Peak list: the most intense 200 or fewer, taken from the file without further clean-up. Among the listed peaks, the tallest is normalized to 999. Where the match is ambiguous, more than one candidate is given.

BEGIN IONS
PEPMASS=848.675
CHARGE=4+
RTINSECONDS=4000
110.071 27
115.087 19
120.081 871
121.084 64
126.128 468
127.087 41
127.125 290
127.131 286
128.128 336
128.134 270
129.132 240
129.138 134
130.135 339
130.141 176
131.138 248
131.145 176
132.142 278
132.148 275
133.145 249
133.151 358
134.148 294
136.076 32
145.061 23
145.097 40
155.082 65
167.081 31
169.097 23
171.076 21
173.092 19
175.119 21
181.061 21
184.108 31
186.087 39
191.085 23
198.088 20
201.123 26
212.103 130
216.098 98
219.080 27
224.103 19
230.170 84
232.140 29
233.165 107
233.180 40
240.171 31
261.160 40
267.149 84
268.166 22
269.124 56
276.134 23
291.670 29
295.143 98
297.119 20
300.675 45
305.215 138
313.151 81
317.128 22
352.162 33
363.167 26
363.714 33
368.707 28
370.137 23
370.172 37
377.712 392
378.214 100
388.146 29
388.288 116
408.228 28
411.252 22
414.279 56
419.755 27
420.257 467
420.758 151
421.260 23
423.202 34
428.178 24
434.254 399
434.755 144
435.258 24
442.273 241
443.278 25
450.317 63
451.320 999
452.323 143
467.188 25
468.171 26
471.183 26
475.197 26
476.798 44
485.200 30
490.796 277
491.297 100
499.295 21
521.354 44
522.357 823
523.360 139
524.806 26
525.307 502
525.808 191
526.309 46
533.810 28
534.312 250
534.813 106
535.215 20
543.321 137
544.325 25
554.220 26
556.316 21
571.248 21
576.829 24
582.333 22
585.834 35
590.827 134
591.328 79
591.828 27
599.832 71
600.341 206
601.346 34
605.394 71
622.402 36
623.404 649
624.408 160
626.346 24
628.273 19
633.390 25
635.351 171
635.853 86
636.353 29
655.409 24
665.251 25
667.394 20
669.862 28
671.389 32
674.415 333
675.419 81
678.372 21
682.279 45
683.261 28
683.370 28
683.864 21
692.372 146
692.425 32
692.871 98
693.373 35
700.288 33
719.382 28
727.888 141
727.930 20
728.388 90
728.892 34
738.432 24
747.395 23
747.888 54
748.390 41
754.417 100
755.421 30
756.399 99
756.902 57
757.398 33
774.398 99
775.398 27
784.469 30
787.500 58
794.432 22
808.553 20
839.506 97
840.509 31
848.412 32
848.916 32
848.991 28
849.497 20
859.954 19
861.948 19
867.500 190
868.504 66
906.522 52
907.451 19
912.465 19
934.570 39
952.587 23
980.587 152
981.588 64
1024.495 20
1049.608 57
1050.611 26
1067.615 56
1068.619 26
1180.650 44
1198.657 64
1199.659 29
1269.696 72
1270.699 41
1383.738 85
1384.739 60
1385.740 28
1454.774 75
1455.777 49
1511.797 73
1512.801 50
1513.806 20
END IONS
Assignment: [+304.2071]-EEDPGHALEETPPSSGAAGSTTSTGK[+304.2071]NR - 0.60; alternatively another sequence or form - 0.40
Peak assignments: 525.307 is y(7)-H2O++; 126.128 is reporter; 434.254 is b(1); 133.151 is reporter; 130.135 is reporter; 128.128 is reporter; 134.148 is reporter; 127.125 is reporter; 127.131 is reporter; 132.142 is reporter; 132.148 is reporter; 128.134 is reporter; 534.312 is y(7)++; 133.145 is reporter; 131.138 is reporter; 129.132 is reporter; 525.808 is y(7)-H2O++ 13C; 130.141 is reporter; 131.145 is reporter; 692.372 is y(11)++; 727.888 is y(12)++; 129.138 is reporter; 534.813 is y(7)++ 13C; 756.399 is y(13)++; 692.871 is y(11)++ 13C; 728.388 is y(12)++ 13C; 1383.738 is y(11); 1454.774 is y(12); 1511.797 is y(13); 1384.739 is y(11) 13C; 1049.608 is y(7)-H2O; 756.902 is y(13)++ 13C; 1067.615 is y(7); 747.888 is y(13)-NH3++; 1512.801 is y(13) 13C; 1455.777 is y(12) 13C; 526.309 is y(7)-H2O++ 13C2; 748.390 is y(13)-NH3++ 13C; 693.373 is y(11)++ 13C2; 728.892 is y(12)++ 13C2; 757.398 is y(13)++ 13C2; 1385.740 is y(11) 13C2; 719.382 is y(12)-NH3++; 683.370 is y(11)-H2O++; 110.071 is H immonium; 1068.619 is y(7) 13C; 1050.611 is y(7)-H2O 13C; 435.258 is b(1) 13C; 747.395 is y(13)-H2O++; 175.119 is y(1); 1513.806 is y(13) 13C2

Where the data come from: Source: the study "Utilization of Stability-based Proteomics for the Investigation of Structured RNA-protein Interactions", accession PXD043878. The sample was obtained from Homo sapiens. Conditions of this sample: strain: LNCaP; material: nuclear lysate. Proteolysis: trypsin. Measured on Orbitrap Exploris 480 (HCD).